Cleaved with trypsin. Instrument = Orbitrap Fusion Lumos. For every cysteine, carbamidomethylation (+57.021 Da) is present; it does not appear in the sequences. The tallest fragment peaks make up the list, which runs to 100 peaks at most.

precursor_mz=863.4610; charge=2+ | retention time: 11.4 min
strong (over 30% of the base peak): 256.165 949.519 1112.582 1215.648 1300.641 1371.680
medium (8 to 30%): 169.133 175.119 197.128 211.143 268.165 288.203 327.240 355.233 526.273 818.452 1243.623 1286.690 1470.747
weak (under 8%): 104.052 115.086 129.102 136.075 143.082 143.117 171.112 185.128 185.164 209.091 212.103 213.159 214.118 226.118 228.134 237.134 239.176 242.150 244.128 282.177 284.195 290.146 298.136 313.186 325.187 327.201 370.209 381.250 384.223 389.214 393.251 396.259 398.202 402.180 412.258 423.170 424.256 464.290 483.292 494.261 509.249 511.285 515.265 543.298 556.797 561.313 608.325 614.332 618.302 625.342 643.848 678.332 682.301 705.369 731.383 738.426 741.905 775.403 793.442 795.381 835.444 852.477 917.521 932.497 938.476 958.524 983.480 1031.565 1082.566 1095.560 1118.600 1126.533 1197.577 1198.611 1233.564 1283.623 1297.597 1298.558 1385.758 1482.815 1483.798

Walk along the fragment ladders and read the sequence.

Precursor neutral mass is 1724.907 Da (m/z 863.4610, charge state 2+).

y series, read from the C-terminus, starting from water plus a proton (19.018):
y1 175.119: +156.101 = R
y2 290.146: +115.027 = D
y3 389.214: +99.068 = V
y4 526.273: +137.059 = H
y5 625.342: +99.069 = V
y6 738.426: +113.084 = L/I
y8 949.519: +211.093 = maybe N + P; order not shown
y9 1112.582: +163.063 = Y
y10 1243.623: +131.041 = M
y11 1300.641: +57.018 = G
y12 1371.680: +71.039 = A
y13 1470.747: +99.067 = V
The whole peptide (MH+) lies 255.17 above the last y ion, matching maybe R + V; order not shown

Series: b; read from: N-terminus; start: a proton (1.007):
b2 143.082: +142.075 = a mass that would fit A + A
b3 256.165: +113.083 = L/I
b4 355.233: +99.068 = V
b ion 483.292: +128.059 = maybe Q, or A + G; order not shown
b ion 614.332: +131.040 = M

Result: [142.075 Da]LVAGMY[211.093 Da]LVHVDR, incomplete where a mass is shown. I and L are not distinguished.

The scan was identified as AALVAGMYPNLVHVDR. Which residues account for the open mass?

AA accounts for the 142.075 gap (calc. 142.074).
PN accounts for the 211.093 gap (calc. 211.096).
Calculated mass 1724.903 Da; observed 1724.907 Da.

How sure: confident
Annotated peaks:
949.519 → y8
1300.641 → y11
1371.680 → y12
256.165 → b3
1112.582 → y9
526.273 → y4
1243.623 → y10
175.119 → y1
355.233 → b4
327.240 → a4
1470.747 → y13
284.195 → int ALV
143.082 → b2
483.292 → b6
625.342 → y5
424.256 → int PNLV
185.164 → int LV-CO
325.187 → int PNL
290.146 → y2
228.134 → int NL
327.201 → int NLV
509.249 → y4-NH3
136.075 → imm Y
932.497 → y8-NH3
738.426 → y6
389.214 → y3
561.313 → int PNLVH
1283.623 → y11-NH3
213.159 → int LV
143.117 → int VA-CO
237.134 → int VH
171.112 → int VA
835.444 → y7-NH3
115.086 → a2
212.103 → int PN
104.052 → imm M
1095.560 → y9-NH3
185.128 → int AL
556.797 → y9 2+
423.170 → int AGMY
614.332 → b7